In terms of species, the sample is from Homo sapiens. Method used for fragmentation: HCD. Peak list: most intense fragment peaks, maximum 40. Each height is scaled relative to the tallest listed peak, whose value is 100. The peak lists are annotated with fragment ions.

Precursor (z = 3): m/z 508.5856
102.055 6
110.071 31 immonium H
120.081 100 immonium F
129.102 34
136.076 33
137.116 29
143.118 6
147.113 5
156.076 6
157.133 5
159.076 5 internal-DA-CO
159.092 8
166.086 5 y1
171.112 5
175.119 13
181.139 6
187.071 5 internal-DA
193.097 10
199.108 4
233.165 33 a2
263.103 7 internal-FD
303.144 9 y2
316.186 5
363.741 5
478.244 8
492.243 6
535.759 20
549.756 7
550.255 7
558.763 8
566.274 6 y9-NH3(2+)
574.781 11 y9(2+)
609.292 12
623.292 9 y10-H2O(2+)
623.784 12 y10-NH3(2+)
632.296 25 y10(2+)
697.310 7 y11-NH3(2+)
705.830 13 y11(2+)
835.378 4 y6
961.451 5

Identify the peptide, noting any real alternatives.
LFDANKDRFNHF (0.99)

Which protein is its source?
Glucose-6-phosphate isomerase (GPI, P06744), residues 29 to 40.